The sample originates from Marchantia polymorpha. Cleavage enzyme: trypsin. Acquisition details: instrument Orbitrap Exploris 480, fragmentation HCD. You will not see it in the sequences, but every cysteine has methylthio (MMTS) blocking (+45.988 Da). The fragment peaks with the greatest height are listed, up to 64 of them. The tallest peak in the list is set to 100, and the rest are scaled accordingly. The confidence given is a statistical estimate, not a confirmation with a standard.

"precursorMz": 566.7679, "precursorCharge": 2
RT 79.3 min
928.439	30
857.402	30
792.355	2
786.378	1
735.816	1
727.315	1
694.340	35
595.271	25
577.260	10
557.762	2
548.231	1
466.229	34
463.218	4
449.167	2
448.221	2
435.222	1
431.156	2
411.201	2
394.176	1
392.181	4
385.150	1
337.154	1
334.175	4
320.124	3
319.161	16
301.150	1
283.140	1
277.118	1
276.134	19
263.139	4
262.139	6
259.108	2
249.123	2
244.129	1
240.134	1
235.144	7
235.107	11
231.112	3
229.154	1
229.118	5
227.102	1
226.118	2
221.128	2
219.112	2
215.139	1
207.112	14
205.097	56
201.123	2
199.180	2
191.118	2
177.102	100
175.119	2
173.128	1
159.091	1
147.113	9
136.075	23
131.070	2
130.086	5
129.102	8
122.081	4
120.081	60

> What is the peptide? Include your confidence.
GFAYVEFGDK
Confidence: 99%

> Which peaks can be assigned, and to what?
y1 (147.113), y2 (262.139), y3 (319.161), y4 (466.229), y5 (595.271), y6 (694.340), y7 (857.402), y8 (928.439), b2 (205.097), b3 (276.134), y1-H2O (129.102), y1-NH3 (130.086), y2-H2O (244.129), y3-H2O (301.150), y4-H2O (448.221), y5-H2O (577.260), a2 (177.102), precursor-H2O(2+) (557.762), internal FA-CO (191.118), internal VE-CO (201.123), internal AY-CO (207.112), internal FA (219.112), internal VE (229.118), internal AY (235.107), internal YV-CO (235.144), internal EF-CO (249.123), internal EF-H2O (259.108), internal YV (263.139), internal EF (277.118), internal FGD (320.124), internal AYV (334.175), internal YVE (392.181), internal EFGD (449.167), internal AYVE (463.218), Imm-F (120.081), Imm-Y (136.075)